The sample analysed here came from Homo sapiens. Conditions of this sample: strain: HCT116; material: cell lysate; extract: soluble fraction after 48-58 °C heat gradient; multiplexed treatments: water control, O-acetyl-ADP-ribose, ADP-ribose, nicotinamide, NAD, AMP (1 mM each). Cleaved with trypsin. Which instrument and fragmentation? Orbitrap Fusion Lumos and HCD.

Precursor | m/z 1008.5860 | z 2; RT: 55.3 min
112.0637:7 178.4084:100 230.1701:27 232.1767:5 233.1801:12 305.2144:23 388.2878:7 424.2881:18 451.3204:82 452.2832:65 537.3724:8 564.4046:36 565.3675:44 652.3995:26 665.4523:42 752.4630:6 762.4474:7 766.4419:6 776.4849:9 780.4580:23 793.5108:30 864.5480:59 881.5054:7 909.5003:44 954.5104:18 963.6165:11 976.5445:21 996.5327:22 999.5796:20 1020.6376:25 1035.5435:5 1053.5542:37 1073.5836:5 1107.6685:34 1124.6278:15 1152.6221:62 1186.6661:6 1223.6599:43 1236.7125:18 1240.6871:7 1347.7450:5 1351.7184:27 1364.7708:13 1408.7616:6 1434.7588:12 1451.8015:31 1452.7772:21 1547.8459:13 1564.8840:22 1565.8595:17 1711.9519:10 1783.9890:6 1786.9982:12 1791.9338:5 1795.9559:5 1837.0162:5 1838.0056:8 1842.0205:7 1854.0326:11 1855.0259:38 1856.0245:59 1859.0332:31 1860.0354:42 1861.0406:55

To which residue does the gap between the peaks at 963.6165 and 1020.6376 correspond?
The residue matching the gap of 57.0211 is glycine (G), residue mass 57.0215.

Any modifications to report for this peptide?
Yes, it has a TMTpro tag on the N-terminus and a TMTpro tag on K13.

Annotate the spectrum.
305.2144 tag ion | 424.2881 a1 | 451.3204 y1 | 452.2832 b1 | 537.3724 a2 | 564.4046 y2 | 565.3675 b2 | 652.3995 b3 | 665.4523 y3 | 752.4630 a4 | 762.4474 b4-H2O | 776.4849 y4-NH3 | 780.4580 b4 | 793.5108 y4 | 864.5480 y5 | 881.5054 a5 | 909.5003 b5 | 963.6165 y6 | 996.5327 b6 | 999.5796 precursor-H2O^2 | 1020.6376 y7 | 1035.5435 b7-H2O | 1053.5542 b7 | 1107.6685 y8 | 1124.6278 a8 | 1152.6221 b8 | 1223.6599 b9 | 1236.7125 y9 | 1347.7450 y10-NH3 | 1351.7184 b10 | 1364.7708 y10 | 1434.7588 b11-H2O | 1451.8015 y11 | 1452.7772 b11 | 1547.8459 b12-H2O | 1564.8840 y12 | 1565.8595 b12

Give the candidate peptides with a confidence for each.
(tmtpro)-FLSQESGVAQTLK(tmtpro)
Estimated probability: 99%
Other contenders: n/a

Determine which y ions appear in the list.
y1, y2, y3, y4, y5, y6, y7, y8, y9, y10, y11 and y12.

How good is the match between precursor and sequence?
The theoretical m/z is 1008.5847, which gives an error of +1.3 ppm.

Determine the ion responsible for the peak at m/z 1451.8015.
That's y11 at m/z 1451.8015, in other words the last 11 residues (SQESGVAQTLK), charge 1+.